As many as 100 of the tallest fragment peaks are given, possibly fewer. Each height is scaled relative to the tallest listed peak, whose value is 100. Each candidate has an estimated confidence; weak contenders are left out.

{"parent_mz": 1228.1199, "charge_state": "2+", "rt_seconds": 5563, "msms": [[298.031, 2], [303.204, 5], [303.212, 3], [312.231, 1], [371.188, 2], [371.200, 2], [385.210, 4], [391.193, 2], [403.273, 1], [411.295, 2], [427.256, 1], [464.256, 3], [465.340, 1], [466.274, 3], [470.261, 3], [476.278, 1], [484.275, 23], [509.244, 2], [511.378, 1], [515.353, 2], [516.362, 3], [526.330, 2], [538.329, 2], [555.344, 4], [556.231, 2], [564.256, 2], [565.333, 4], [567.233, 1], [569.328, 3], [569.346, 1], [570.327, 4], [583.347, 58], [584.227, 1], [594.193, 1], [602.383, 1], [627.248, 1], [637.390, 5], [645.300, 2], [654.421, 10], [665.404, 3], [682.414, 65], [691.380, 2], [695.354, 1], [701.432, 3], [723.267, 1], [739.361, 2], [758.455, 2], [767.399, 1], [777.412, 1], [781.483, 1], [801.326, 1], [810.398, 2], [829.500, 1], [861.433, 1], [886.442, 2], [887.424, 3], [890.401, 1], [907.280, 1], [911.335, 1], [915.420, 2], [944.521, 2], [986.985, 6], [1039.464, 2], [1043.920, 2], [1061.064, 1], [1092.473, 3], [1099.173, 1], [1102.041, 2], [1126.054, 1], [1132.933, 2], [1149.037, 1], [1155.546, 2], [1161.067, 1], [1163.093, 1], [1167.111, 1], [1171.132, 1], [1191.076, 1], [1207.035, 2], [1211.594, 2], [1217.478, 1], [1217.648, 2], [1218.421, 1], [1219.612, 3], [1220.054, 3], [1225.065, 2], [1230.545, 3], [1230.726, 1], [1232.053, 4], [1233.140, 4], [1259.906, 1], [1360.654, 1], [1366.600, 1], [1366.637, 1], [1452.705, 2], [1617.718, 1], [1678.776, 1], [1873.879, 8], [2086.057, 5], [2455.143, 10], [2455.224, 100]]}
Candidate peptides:
1. GDVVLVVPSDSEADQDAGWLVGVK | 90%
Theoretical neutral mass: 2454.2278 Da; Matched intensity: 63%; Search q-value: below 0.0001; Organism: Homo sapiens; Observed mass: 2454.225 Da; Stretches of unproven order: G1-V4, P8-Q15, L20-V21, G22-K24
Fragment matches: 303.204 (y3); 371.188 (b4); 411.295 (internal-VVLV); 427.256 (internal-DVVL); 466.274 (b5-18); 484.275 (b5); 515.353 (y5); 565.333 (b6-18); 583.347 (b6); 654.421 (a7); 682.414 (b7); 701.432 (y6); 758.455 (y7); 829.500 (y8); 887.424 (y17^2); 944.521 (y9); 1191.076 (y23-17^2); 1219.612 (precursor-17^2); 2455.224 (precursor)

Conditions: Species of origin: Homo sapiens. Sample conditions: material: cerebral cortex; clinical group: Alzheimer disease; extract: sarkosyl-insoluble fraction. The protease here was trypsin. Tandem mass spectra were obtained on timsTOF Pro.